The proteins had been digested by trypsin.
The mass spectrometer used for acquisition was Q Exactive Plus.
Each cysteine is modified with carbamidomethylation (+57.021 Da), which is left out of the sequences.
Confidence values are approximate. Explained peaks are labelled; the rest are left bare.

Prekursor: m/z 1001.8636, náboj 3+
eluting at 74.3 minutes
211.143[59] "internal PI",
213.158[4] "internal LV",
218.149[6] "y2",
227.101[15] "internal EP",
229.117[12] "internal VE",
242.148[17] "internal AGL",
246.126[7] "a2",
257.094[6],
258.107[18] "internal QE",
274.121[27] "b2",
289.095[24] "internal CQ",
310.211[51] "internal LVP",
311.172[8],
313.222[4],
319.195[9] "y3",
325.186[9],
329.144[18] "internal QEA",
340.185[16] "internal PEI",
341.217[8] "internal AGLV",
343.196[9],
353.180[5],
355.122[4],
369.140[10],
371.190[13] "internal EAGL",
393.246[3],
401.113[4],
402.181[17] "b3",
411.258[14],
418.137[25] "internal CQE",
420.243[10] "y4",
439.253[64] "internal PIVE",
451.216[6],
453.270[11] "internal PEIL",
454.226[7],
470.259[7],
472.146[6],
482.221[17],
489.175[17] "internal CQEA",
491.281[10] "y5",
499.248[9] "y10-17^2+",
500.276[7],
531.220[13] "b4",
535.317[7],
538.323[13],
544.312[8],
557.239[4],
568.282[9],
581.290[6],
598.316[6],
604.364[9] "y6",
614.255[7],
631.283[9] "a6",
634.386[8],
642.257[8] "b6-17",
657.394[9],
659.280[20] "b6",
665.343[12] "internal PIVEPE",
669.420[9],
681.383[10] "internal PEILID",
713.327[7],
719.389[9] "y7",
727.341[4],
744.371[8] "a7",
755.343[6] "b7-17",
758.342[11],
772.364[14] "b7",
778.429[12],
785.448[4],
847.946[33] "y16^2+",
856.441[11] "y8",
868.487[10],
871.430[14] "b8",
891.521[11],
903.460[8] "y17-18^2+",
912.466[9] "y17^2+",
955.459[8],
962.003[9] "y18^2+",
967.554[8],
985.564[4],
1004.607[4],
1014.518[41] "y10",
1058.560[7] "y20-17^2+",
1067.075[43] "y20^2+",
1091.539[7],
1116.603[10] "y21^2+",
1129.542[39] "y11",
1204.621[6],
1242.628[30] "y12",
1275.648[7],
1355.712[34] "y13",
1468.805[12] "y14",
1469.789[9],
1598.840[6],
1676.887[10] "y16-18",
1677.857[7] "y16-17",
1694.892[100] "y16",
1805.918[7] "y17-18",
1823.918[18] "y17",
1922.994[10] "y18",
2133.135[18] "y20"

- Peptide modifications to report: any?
  Nope.

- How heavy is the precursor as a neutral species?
  3002.569 Da = 3 × (m/z − 1.00728).

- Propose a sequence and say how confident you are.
  ICQEAGLVPIVEPEILIDGTHDLATTAK 0.99

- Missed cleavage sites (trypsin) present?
  Zero.

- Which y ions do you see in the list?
  y2, y3, y4, y5, y6, y7, y8, y10, y11, y12, y13, y14, y16, y17, y18, y20 and y21.

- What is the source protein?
  Fructose-bisphosphate aldolase (FbaC5, B7GE67), residues 216 to 243.

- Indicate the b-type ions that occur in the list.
  b2, b3, b4, b6, b7 and b8.